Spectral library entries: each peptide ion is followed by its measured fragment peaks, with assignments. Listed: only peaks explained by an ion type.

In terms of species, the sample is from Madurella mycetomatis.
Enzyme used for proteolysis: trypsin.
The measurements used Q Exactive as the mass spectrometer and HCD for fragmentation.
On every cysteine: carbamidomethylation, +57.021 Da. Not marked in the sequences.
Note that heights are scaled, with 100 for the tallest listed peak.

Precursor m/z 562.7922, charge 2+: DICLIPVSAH
156.077 [70.2][y_1] 201.123 [100.0][a_2] 227.114 [9.1][y_2] 229.118 [20.3][b_2] 284.161 [19.2][int PVS] 314.146 [48.8][y_3]
389.148 [33.7][b_3] 397.244 [10.4][int IPVS] 510.264 [60.4][y_5] 623.349 [13.0][y_6]
How sure: high, 99%

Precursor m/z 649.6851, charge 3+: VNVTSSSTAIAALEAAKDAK
147.113 [18.2][y_1] 186.124 [41.0][a_2] 197.092 [21.0][b_2-NH3] 200.139 [26.9][y_2-H2O] 201.123 [50.3][y_2-NH3] 214.119 [100.0][b_2]
218.150 [11.9][y_2] 315.167 [24.0][y_3-H2O] 327.202 [13.2][int AIAA] 385.210 [12.1][int AALE] 386.204 [15.7][int AAKD] 461.270 [21.8][y_4]
532.315 [10.3][y_5] 603.349 [28.1][y_6] 714.376 [12.6][y_7-H2O] 732.384 [15.2][y_7] 845.476 [23.0][y_8] 916.512 [29.7][y_9]
987.547 [64.8][y_10] 1100.628 [21.0][y_11] 1171.670 [17.9][y_12]
How sure: high, 98%

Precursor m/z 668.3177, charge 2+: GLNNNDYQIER
143.118 [84.6][a_2] 171.113 [38.0][b_2] 175.119 [52.5][y_1] 228.134 [6.7][int LN] 229.095 [19.1][int NN] 267.148 [30.5][b_3-H2O]
287.133 [10.2][y_2-NH3] 292.129 [8.4][int YQ] 304.161 [46.2][y_2] 417.246 [38.3][y_3] 527.292 [13.1][y_4-H2O] 528.273 [14.2][y_4-NH3]
545.304 [41.1][y_4] 708.368 [100.0][y_5] 823.399 [35.7][y_6] 920.411 [12.0][y_7-NH3] 937.443 [48.6][y_7] 1034.459 [14.5][y_8-NH3]
1165.532 [13.8][y_9]
How sure: high, 99%